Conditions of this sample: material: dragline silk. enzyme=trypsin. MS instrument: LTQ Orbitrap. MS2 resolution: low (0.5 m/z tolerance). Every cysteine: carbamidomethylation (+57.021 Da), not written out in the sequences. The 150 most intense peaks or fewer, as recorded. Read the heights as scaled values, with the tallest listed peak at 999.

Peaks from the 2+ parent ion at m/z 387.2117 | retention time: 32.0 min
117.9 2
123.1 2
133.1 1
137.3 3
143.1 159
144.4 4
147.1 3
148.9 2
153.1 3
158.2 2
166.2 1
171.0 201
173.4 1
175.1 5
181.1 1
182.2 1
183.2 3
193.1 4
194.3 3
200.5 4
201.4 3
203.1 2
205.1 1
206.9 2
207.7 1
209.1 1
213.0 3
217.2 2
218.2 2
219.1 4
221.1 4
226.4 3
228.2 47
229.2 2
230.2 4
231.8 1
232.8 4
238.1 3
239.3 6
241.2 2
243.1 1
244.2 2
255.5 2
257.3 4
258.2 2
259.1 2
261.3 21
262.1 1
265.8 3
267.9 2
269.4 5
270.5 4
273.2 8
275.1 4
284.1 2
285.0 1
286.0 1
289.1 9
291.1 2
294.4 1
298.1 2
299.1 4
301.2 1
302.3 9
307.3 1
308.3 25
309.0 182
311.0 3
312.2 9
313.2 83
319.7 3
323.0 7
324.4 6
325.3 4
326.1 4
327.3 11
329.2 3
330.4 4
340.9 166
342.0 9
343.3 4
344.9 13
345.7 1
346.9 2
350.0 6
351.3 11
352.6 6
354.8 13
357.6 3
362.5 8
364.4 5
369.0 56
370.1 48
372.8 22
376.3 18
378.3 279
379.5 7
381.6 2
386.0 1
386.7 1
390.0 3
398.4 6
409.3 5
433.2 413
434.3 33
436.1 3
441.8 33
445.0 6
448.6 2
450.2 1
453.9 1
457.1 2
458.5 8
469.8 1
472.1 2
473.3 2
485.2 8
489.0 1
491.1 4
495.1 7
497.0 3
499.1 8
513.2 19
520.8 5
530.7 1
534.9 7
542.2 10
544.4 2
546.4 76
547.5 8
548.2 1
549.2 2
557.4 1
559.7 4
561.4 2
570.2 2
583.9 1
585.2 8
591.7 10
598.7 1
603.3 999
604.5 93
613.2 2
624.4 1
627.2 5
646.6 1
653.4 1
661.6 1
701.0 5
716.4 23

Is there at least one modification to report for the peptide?
No, there is none to report.

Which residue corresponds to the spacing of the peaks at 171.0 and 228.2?
Between the peaks lies a gap of 57.2, matching glycine (G), for which the residue mass is 57.0.

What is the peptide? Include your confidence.
GLGLGDGGK
Probability correct: 99%

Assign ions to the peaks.
y3 = 261.3, y5 = 433.2, y6 = 546.4, y7 = 603.3, y8 = 716.4, b2 = 171.0, b3 = 228.2, a2 = 143.1, a4 = 313.2, precursor-H2O^2 = 378.3, y5 isotope = 434.3, y6 isotope = 547.5, y7 isotope = 604.5